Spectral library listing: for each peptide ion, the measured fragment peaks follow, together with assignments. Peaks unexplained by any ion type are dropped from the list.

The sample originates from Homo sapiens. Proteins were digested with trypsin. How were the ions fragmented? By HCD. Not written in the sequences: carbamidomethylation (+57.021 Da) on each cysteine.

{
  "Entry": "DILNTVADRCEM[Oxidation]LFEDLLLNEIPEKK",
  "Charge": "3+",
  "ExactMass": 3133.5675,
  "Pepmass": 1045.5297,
  "mz": [120.080, 129.102, 201.123, 227.102, 228.134, 229.117, 244.092, 275.207, 311.170, 329.181, 342.201, 355.196, 357.176, 392.144, 456.244, 470.259, 483.291, 501.301, 505.229, 539.279, 557.290, 614.385, 638.345, 709.304, 717.820, 743.429, 857.470, 970.553, 1083.636, 1196.728, 1287.598, 1311.749, 1365.191, 1397.189, 1434.627, 1440.794, 1547.716],
  "intensity": [5, 13, 63, 11, 8, 39, 7, 21, 5, 7, 14, 25, 11, 8, 6, 8, 5, 100, 5, 6, 8, 13, 5, 6, 7, 5, 22, 22, 14, 5, 6, 7, 5, 5, 7, 10, 8],
  "label": ["immonium F", "y1-H2O", "a2", "int(PE)", "int(LN)", "b2", "int(NE)", "y2", "int(LNT-H2O)", "int(LNT)", "b3", "int(PEK)", "int(LNE)", "int(FED)", "b4", "int(LLNE)", "y4-H2O", "y4", "int(LFED)", "b5-H2O", "b5", "y5", "b6-H2O", "b12-NH3 2+", "b12 2+", "y6", "y7", "y8", "y9", "y10", "b11", "y11", "y23-CH4SO 2+", "y23 2+", "b12", "y12", "b13"]
}
Est. probability: 0.99

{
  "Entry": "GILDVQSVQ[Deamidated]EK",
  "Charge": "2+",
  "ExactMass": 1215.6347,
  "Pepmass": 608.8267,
  "mz": [129.102, 130.086, 143.118, 147.113, 171.113, 201.124, 229.119, 258.145, 276.156, 387.187, 405.197, 504.267, 591.299, 702.333, 719.356, 818.426, 933.453, 1046.538],
  "intensity": [77, 17, 100, 32, 38, 10, 21, 13, 15, 20, 18, 12, 42, 21, 28, 31, 45, 35],
  "label": ["y1-H2O", "y1-NH3", "a2", "y1", "b2", "int(LD-CO)", "int(LD)", "y2-H2O", "y2", "y3-H2O", "y3", "y4", "y5", "y6-NH3", "y6", "y7", "y8", "y9"]
}
Est. probability: 0.99

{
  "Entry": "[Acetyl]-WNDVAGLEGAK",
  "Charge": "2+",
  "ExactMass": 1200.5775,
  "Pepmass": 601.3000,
  "mz": [129.104, 130.088, 147.115, 159.094, 201.105, 201.124, 202.085, 229.100, 230.080, 275.176, 329.150, 341.224, 343.143, 386.209, 404.220, 458.174, 557.241, 574.328, 645.365, 744.438, 859.465],
  "intensity": [8, 5, 9, 24, 74, 7, 7, 100, 28, 27, 9, 7, 8, 7, 19, 43, 7, 57, 88, 24, 8],
  "label": ["y1-H2O", "y1-NH3", "y1", "immonium W", "a1", "y2-NH3", "int(ND-CO)", "b1", "int(ND)", "y3", "int(NDV)", "int(VAGL)", "b2", "y4-H2O", "y4", "b3", "b4", "y6", "y7", "y8", "y9"]
}
Est. probability: 0.99